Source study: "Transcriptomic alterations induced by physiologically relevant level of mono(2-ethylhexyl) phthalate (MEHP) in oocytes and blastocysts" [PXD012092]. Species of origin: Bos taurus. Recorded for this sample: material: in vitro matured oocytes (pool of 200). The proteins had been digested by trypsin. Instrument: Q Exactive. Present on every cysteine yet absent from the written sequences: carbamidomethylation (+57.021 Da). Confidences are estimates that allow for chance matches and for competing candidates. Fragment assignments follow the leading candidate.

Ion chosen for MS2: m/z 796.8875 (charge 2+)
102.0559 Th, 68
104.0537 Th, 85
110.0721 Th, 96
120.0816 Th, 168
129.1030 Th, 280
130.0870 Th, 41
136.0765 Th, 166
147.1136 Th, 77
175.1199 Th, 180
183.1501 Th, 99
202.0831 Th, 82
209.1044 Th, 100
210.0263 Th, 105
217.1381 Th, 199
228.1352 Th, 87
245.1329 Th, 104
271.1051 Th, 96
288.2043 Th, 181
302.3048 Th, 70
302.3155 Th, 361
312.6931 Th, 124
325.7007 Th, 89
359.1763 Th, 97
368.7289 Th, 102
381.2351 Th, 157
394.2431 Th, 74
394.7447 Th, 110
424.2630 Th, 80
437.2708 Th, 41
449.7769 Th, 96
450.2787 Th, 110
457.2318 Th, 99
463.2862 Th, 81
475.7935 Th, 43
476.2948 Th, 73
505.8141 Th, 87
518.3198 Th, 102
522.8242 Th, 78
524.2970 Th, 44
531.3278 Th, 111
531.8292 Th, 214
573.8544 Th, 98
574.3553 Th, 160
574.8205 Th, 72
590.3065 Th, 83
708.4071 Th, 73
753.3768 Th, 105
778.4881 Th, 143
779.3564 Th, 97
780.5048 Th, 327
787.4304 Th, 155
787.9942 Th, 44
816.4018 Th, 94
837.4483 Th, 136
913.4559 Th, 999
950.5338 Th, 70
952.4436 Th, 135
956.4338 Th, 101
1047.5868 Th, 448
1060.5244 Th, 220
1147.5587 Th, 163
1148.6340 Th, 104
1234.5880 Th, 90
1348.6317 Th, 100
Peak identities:
y1+ +R 175.1199
y4+ +TWQ 590.3065
y6+ +PE 816.4018
y7+ +P 913.4559
y7++ 457.2318
y8+ +F 1060.5244
y9+ +S 1147.5587
y10+ +S 1234.5880
y11+ +N 1348.6317
b2+ +ML 245.1329
b3+ +N 359.1763
a2+ 217.1381
Imm-E 102.0559
Imm-M 104.0537
Imm-F 120.0816
Candidate peptides:
* MLNSSFPPETWQR	99%
Calculated mass: 1591.7453 Da
Cleavages seen: 8 of 12
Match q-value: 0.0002
Protein's organism: Bos taurus
Observed mass: 1591.760 Da
Residues the ladder does not order: M1-L2, P8-E9, T10-Q12